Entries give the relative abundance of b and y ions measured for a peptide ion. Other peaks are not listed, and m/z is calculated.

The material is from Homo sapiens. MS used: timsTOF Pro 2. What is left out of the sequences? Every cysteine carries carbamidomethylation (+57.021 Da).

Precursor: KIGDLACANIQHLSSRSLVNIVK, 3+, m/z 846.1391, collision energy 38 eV
246.181 ... 45.1% y2
299.208 ... 26.5% b3
414.235 ... 60.2% b4
472.237 ... 47.8% b9^2
661.338 ... 100.0% b12^2
1005.549 ... 55.8% y18^2
1062.091 ... 8.9% y19^2
1089.576 ... 71.7% b20^2
1119.605 ... 54.0% y20^2
1146.118 ... 54.0% b21^2
1148.115 ... 50.4% y21^2
1184.609 ... 42.5% b11
1195.652 ... 49.6% b22^2

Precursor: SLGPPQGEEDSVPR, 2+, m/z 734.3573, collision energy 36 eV
272.172 ... 57.3% y2
355.198 ... 62.5% b4
371.240 ... 10.4% y3
452.250 ... 27.1% b5
458.272 ... 100.0% y4
573.299 ... 29.2% y5
580.309 ... 68.8% b6
637.330 ... 20.8% b7
702.342 ... 87.5% y6
831.384 ... 41.7% y7
888.406 ... 82.3% y8
895.416 ... 10.4% b9
1016.464 ... 38.5% y9
1097.475 ... 10.4% b11
1113.517 ... 35.4% y10
1210.570 ... 36.5% y11
1267.591 ... 34.4% y12

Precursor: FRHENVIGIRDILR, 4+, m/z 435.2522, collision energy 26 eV
285.643 ... 55.5% b4^2
288.203 ... 11.7% y2
304.177 ... 40.6% b2
342.664 ... 20.3% b5^2
392.198 ... 39.1% b6^2
401.287 ... 29.7% y3
421.764 ... 50.8% y7^2
441.236 ... 57.0% b3
478.306 ... 100.0% y8^2
516.314 ... 21.1% y4
527.840 ... 32.8% y9^2
570.278 ... 33.6% b4
584.862 ... 59.4% y10^2
649.383 ... 50.8% y11^2
672.415 ... 73.4% y5
684.321 ... 37.5% b5
782.441 ... 24.2% b13^2
842.521 ... 10.2% y7

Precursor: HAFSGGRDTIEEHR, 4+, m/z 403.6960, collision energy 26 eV
209.103 ... 53.3% b2
312.178 ... 100.0% y2
414.691 ... 24.3% b8^2
441.220 ... 43.0% y3
465.215 ... 72.0% b9^2
556.776 ... 34.6% y9^2
570.263 ... 86.0% y4
585.286 ... 44.8% y10^2
586.278 ... 33.6% b11^2
628.803 ... 54.2% y11^2
702.337 ... 11.2% y12^2
828.375 ... 43.0% b8

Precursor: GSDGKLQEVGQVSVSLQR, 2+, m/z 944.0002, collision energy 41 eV
503.294 ... 22.2% y4
558.288 ... 46.3% b6
686.347 ... 81.5% b7
689.394 ... 100.0% y6
914.458 ... 48.1% b9
973.543 ... 83.3% y9
1072.611 ... 42.6% y10
1201.654 ... 40.7% y11
1285.638 ... 53.7% b13
1329.712 ... 20.4% y12
1442.796 ... 18.5% y13

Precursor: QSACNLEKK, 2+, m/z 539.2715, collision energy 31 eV
275.208 ... 61.9% y2
287.135 ... 33.7% b3
404.250 ... 96.2% y3
447.166 ... 20.6% b4
517.334 ... 61.9% y4
561.209 ... 6.2% b5
631.377 ... 100.0% y5
674.293 ... 19.4% b6
791.408 ... 66.3% y6
803.335 ... 18.8% b7
862.445 ... 70.6% y7
931.430 ... 6.9% b8
949.477 ... 45.6% y8

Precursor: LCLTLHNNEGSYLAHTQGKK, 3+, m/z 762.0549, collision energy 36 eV
274.122 ... 9.0% b2
275.208 ... 19.7% y2
332.229 ... 45.9% y3
349.701 ... 60.6% y6^2
387.206 ... 41.8% b3
441.761 ... 34.4% y8^2
460.288 ... 26.2% y4
488.254 ... 8.2% b4
523.293 ... 63.1% y9^2
548.266 ... 49.2% b9^2
561.336 ... 32.0% y5
566.809 ... 22.1% y10^2
595.320 ... 42.6% y11^2
698.394 ... 100.0% y6
701.825 ... 75.4% b12^2
738.397 ... 9.0% b6
758.367 ... 22.9% b13^2
769.432 ... 59.0% y7
773.884 ... 8.2% y14^2
842.414 ... 43.4% y15^2
882.516 ... 25.4% y8
898.956 ... 25.4% y16^2
949.479 ... 43.4% y17^2
1005.479 ... 22.1% b18^2
1006.021 ... 29.5% y18^2
1069.526 ... 27.9% b19^2
1086.037 ... 45.9% y19^2
1095.525 ... 8.2% b9
1132.611 ... 27.1% y10
1239.579 ... 21.3% b11
1402.642 ... 8.2% b12
1515.726 ... 21.3% b13

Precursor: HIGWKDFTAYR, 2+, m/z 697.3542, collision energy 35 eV
251.150 ... 20.8% b2
308.172 ... 26.4% b3
409.219 ... 40.6% y3
494.251 ... 44.3% b4
510.267 ... 39.6% y4
622.346 ... 32.1% b5
657.336 ... 78.3% y5
737.373 ... 24.5% b6
772.362 ... 30.2% y6
884.441 ... 19.8% b7
900.457 ... 40.6% y7
1086.537 ... 38.7% y8
1143.558 ... 100.0% y9
1219.589 ... 9.4% b10
1256.642 ... 46.2% y10